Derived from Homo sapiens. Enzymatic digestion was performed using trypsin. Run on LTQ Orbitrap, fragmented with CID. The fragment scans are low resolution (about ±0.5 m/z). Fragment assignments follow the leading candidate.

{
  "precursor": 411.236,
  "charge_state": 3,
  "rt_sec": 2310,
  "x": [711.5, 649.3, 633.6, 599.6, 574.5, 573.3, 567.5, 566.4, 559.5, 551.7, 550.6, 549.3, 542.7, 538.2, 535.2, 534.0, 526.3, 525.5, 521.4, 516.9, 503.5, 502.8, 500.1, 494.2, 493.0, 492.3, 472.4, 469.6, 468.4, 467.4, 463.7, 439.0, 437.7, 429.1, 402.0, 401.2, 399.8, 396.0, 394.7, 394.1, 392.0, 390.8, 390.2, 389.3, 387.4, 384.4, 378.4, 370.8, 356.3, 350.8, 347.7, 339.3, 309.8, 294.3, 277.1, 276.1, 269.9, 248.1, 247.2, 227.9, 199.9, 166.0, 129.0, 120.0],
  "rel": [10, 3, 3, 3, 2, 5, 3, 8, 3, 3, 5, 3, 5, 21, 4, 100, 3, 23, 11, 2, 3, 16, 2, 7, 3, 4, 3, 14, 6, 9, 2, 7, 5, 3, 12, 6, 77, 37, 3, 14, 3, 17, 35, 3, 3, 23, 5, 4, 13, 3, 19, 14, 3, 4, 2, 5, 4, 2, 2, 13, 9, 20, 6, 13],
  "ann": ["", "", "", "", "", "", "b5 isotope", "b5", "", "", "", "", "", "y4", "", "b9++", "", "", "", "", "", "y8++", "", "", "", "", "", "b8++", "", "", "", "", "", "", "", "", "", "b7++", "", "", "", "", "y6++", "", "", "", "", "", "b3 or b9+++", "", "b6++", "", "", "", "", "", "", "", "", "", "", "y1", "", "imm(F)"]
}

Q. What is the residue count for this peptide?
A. A total of 10 residues.

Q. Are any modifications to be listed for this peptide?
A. Yep: oxidation on M8.

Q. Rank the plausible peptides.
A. NLKPIKPM(ox)QF (confident)

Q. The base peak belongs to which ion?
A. That's b9++ at m/z 534.0, in other words the first 9 residues (NLKPIKPMQ), charge 2+.